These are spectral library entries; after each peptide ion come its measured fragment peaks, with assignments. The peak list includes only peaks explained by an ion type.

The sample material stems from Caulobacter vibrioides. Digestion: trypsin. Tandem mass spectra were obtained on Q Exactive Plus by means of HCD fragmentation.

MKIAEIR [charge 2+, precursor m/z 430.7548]
84.04 -> I=6 <immonium E-H2O>
84.08 -> I=30 <immonium K-NH3>
86.10 -> I=38 <immonium L/I>
102.06 -> I=4 <immonium E>
104.05 -> I=54 <immonium M>
158.09 -> I=2 <y1-NH3+>
175.12 -> I=25 <y1+>
185.13 -> I=5 <int. IA>
243.12 -> I=5 <b2-NH3+>
260.14 -> I=25 <b2+>
271.18 -> I=7 <y2-NH3+>
288.20 -> I=46 <y2+>
314.17 -> I=5 <int. IAE>
356.72 -> I=4 <y6-NH3++>
365.23 -> I=17 <y6++>
373.23 -> I=12 <b3+>
417.25 -> I=5 <y3+>
488.28 -> I=46 <y4+>
601.37 -> I=100 <y5+>
729.46 -> I=21 <y6+>
Confidence: 99%

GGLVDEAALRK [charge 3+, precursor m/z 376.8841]
84.05 -> I=3 <immonium E-H2O>
84.08 -> I=5 <immonium K-NH3>
86.10 -> I=100 <immonium L/I>
87.06 -> I=15 <a2+>
88.04 -> I=2 <immonium D>
102.06 -> I=4 <immonium E>
115.05 -> I=11 <b2+>
129.10 -> I=8 <y1-H2O+>
130.09 -> I=4 <y1-NH3+>
143.12 -> I=18 <int. GL-CO>
147.11 -> I=5 <y1+>
171.11 -> I=4 <int. GL>
185.16 -> I=15 <int. LV-CO>
187.11 -> I=8 <int. VD-CO>
200.14 -> I=3 <a3+>
213.16 -> I=3 <int. LV>
215.10 -> I=15 <int. VD>
217.08 -> I=10 <int. DE-CO>
228.13 -> I=8 <b3+>
245.08 -> I=10 <int. DE>
279.69 -> I=4 <y5++>
303.21 -> I=2 <y2+>
316.11 -> I=4 <int. DEA>
335.21 -> I=12 <y6-H2O++>
344.14 -> I=3 <int. VDE>
344.21 -> I=7 <y6++>
401.72 -> I=17 <y7++>
416.30 -> I=6 <y3+>
442.25 -> I=1 <y8-H2O++>
451.26 -> I=20 <y8++>
487.33 -> I=14 <y4+>
558.37 -> I=18 <y5+>
669.41 -> I=2 <y6-H2O+>
687.41 -> I=12 <y6+>
785.41 -> I=2 <y7-NH3+>
802.44 -> I=18 <y7+>
Confidence: 99%

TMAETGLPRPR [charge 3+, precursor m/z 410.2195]
86.10 -> I=23 <immonium L/I>
102.06 -> I=4 <immonium E>
104.05 -> I=12 <immonium M>
173.09 -> I=9 <int. AE-CO>
175.12 -> I=9 <y1+>
201.09 -> I=15 <int. AE>
205.10 -> I=46 <a2+>
233.10 -> I=9 <b2+>
263.17 -> I=3 <y4++>
272.17 -> I=3 <y2+>
398.74 -> I=25 <y7++>
463.26 -> I=24 <y8++>
498.78 -> I=100 <y9++>
508.30 -> I=14 <y4-NH3+>
525.33 -> I=8 <y4+>
564.30 -> I=17 <y10++>
Confidence: 99%

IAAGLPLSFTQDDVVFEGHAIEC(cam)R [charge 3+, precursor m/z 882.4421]
183.15 -> I=40 <int. LP-CO>
185.13 -> I=37 <b2+>
200.10 -> I=29 <int. AAG>
211.14 -> I=30 <int. LP>
242.15 -> I=25 <int. AGL>
268.17 -> I=8 <int. GLP>
280.17 -> I=7 <int. PLS-H2O>
285.19 -> I=63 <a4+>
298.17 -> I=26 <int. PLS>
313.19 -> I=100 <b4+>
324.23 -> I=15 <int. LPL>
335.15 -> I=32 <y2+>
381.25 -> I=20 <int. GLPL>
398.28 -> I=42 <a5+>
426.27 -> I=17 <b5+>
445.24 -> I=6 <int. PLSF>
464.19 -> I=17 <y3+>
577.28 -> I=15 <y4+>
648.31 -> I=20 <y5+>
785.37 -> I=14 <y6+>
842.39 -> I=54 <y7+>
888.40 -> I=17 <y15++>
961.94 -> I=14 <y16++>
971.44 -> I=26 <y8+>
1005.45 -> I=34 <y17++>
1101.51 -> I=6 <y19-H2O++>
1102.02 -> I=15 <y19-NH3++>
1110.52 -> I=83 <y19++>
1118.50 -> I=65 <y9+>
1217.57 -> I=40 <y10+>
1316.65 -> I=23 <y11+>
1431.67 -> I=17 <y12+>
1546.69 -> I=26 <y13+>
1674.74 -> I=6 <y14+>
1775.80 -> I=14 <y15+>
Confidence: 99%